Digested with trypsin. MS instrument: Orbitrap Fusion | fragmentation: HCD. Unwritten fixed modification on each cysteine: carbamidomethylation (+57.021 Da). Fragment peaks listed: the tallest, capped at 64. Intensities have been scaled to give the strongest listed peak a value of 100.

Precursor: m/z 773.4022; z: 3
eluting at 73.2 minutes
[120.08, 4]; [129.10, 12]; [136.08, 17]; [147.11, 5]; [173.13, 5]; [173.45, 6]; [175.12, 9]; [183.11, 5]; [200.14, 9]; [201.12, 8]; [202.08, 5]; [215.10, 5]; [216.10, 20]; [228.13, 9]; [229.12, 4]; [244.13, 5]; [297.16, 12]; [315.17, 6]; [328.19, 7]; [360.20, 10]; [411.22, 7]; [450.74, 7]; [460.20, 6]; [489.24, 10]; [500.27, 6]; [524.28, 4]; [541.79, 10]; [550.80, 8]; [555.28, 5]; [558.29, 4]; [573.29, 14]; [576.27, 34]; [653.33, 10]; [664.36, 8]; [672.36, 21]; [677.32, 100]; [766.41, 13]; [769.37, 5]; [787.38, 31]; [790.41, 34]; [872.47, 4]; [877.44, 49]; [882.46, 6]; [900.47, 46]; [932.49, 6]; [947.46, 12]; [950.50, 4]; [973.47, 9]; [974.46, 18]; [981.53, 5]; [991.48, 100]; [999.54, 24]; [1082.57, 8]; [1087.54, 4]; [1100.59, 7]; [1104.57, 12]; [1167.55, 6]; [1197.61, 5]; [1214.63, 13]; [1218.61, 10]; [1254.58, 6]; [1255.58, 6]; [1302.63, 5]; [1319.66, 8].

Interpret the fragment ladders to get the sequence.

The precursor has m/z 773.4022 and charge 3+, which gives a neutral mass of 2317.185 Da.

y ladder (C-terminus first), start = water + proton (19.018):
y1 175.12: +156.10 = R
y3 360.20: +185.08 = tentatively A + N, or G + Q, order unknown
y4 489.24: +129.04 = E
y5 576.27: +87.03 = S
y6 677.32: +101.05 = T
y7 790.41: +113.09 = L/I
y8 877.44: +87.03 = S
y9 991.48: +114.04 = N
y10 1104.57: +113.09 = L/I
y11 1218.61: +114.04 = N
y12 1319.66: +101.05 = T
Interval from the last y ion to the full peptide (MH+): 998.53 = residues left unassigned

From a start of one proton (1.007), the b ions read from the N-terminal end:
b 460.20: +459.19 = residues left unassigned
b 573.29: +113.09 = L/I
b 672.36: +99.07 = V
b 787.38: +115.02 = D
b 900.47: +113.09 = L/I
b 999.54: +99.07 = V
b 1100.59: +101.05 = T
b 1214.63: +114.04 = N

Together the steps give [gap 459.19]LVDLVTNLNSLTSE[gap 185.08]R, with each open stretch written as its mass. L is written for L/I.

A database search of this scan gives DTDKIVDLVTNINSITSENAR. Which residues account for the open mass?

459.19 = DTDK (calculated 459.197)
185.08 = NA (calculated 185.080)
The peptide's calculated mass is 2317.176 Da.

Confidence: 99%
Fragment ions: 173.13 = int. VT-CO, 175.12 = y1, 183.11 = int. VT-H2O, 200.14 = int. NI-CO, 201.12 = int. VT, 202.08 = int. NS, 215.10 = int. VD, 216.10 = int. TN, 228.13 = int. NI, 229.12 = int. DL, 244.13 = int. DK, 297.16 = int. VTN-H2O, 315.17 = int. VTN, 328.19 = int. IVD, 360.20 = y3, 450.74 = b8++, 460.20 = b4, 489.24 = y4, 500.27 = b9++, 541.79 = b10-H2O++, 550.80 = b10++, 555.28 = b5-H2O, 573.29 = b5, 576.27 = y5, 664.36 = b12++, 672.36 = b6, 677.32 = y6, 766.41 = y14++, 769.37 = b7-H2O, 787.38 = b7, 790.41 = y7, 872.47 = a8, 877.44 = y8, 882.46 = b8-H2O, 900.47 = b8, 973.47 = y9-H2O, 974.46 = y9-NH3, 981.53 = b9-H2O, 991.48 = y9, 999.54 = b9, 1082.57 = b10-H2O, 1087.54 = y10-NH3, 1100.59 = b10, 1104.57 = y10, 1197.61 = b11-NH3, 1214.63 = b11, 1218.61 = y11, 1302.63 = y12-NH3, 1319.66 = y12